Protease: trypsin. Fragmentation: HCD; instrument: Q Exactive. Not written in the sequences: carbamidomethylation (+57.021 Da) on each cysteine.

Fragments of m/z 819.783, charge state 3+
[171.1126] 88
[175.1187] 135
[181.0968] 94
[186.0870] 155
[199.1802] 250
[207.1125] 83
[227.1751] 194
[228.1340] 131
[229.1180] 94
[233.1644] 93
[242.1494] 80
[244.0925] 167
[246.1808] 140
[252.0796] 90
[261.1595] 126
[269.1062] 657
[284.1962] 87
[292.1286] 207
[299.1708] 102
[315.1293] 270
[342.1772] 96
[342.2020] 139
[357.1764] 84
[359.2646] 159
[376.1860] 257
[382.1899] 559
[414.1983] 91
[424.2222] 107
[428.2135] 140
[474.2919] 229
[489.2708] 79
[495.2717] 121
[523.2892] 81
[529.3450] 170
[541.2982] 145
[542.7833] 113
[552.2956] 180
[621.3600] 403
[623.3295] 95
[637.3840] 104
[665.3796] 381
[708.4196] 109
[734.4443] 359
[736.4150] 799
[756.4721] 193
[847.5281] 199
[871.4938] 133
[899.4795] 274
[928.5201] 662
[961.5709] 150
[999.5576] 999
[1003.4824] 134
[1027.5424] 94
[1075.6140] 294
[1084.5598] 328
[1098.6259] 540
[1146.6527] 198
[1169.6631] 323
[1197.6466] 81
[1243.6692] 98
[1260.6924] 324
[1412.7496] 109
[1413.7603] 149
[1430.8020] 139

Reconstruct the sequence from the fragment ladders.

The precursor ion (m/z 819.783, charge 3+) has a neutral mass of 2456.327 Da.

Start at 19.018 (water plus a proton) and follow the y series from the C-terminus:
y2 246.1808: +227.1630 = perhaps K + V (order unknown)
y3 359.2646: +113.0838 = L/I
y4 474.2919: +115.0273 = D
y5 621.3600: +147.0681 = F
y6 734.4443: +113.0843 = L/I
y7 847.5281: +113.0838 = L/I
y8 961.5709: +114.0428 = N
y9 1075.6140: +114.0431 = N
y10 1146.6527: +71.0387 = A
y11 1260.6924: +114.0397 = N
y13 1430.8020: +170.1096 = perhaps A + V, or G + L/I (order unknown)
Subtracting the last y ion from MH+: 1026.53 = an open gap

The b series goes from the N-terminus, and its starting value is a proton (1.007):
b2 269.1062: +268.0989 = perhaps H + M (order unknown)
b3 382.1899: +113.0837 = L/I
b4 495.2717: +113.0818 = L/I
b5 552.2956: +57.0239 = G
b6 665.3796: +113.0840 = L/I
b7 736.4150: +71.0354 = A
b8 899.4795: +163.0645 = Y
b9 1027.5424: +128.0629 = Q
b10 1084.5598: +57.0174 = G
b11 1197.6466: +113.0868 = L/I

Partial sequence: {268.0989}LLGLAYQGLNANNLLFDL{227.1630}. L = Leu or Ile.

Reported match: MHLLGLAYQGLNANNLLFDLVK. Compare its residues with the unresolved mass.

- MH: calculated 268.099, observed 268.0989
- VK: calculated 227.163, observed 227.1630
Total: 2456.325 Da calculated, 2456.327 Da from the precursor.

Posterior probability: 0.99
Annotation: 171.1126 int LG; 186.0870 int QG; 228.1340 int LN; 229.1180 int DL; 233.1644 int LF-CO; 242.1494 int GLA; 246.1808 y2; 261.1595 int LF; 269.1062 b2; 284.1962 int LLG; 292.1286 int YQ; 299.1708 int QGL; 342.1772 int NNL; 359.2646 y3; 376.1860 int LFD; 382.1899 b3; 474.2919 y4; 489.2708 int LLFD; 495.2717 b4; 542.7833 b10²⁺; 552.2956 b5; 621.3600 y5; 637.3840 a6; 665.3796 b6; 708.4196 a7; 734.4443 y6; 736.4150 b7; 847.5281 y7; 899.4795 b8; 961.5709 y8; 1027.5424 b9; 1075.6140 y9; 1084.5598 b10; 1146.6527 y10; 1197.6466 b11; 1243.6692 y11-NH3; 1260.6924 y11; 1413.7603 y13-NH3; 1430.8020 y13
Further peaks fit a co-eluting peptide: LLDQAVAGDNIGALLR (2+), giving 175.1187 y1; 227.1751 b2; 342.2020 b3; 529.3450 y5; 541.2982 b5; 756.4721 y7; 871.4938 y8; 928.5201 y9; 999.5576 y10; 1098.6259 y11; 1169.6631 y12; 1412.7496 y14